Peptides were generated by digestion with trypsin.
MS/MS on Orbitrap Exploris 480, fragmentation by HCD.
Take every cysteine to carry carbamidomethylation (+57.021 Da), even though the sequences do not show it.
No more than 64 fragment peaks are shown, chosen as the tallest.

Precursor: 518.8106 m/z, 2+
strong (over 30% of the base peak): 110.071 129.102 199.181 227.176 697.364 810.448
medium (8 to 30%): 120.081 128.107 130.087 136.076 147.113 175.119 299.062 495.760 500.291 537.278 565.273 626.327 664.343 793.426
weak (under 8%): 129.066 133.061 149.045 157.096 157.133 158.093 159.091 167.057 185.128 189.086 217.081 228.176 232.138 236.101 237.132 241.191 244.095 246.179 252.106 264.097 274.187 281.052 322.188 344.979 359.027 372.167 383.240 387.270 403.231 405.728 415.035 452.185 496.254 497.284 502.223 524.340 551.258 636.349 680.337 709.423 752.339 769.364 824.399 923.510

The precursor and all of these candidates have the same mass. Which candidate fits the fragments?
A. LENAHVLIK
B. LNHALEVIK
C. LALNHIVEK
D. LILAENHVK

Best fit: D
For the b and y ions, the match counts are 3 for A, 1 for B, 2 for C and 9 for D.

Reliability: 99%
Peak labels: imm. H 110.071, y1-H2O 129.102, y1-NH3 130.087, y1 147.113, int LA-CO 157.133, int LA 185.128, a2 199.181, b2 227.176, int EN 244.095, y2 246.179, y3 383.240, y7++ 405.728, y4 497.284, y5 626.327, y6-NH3 680.337, y6 697.364, y7-NH3 793.426, y7 810.448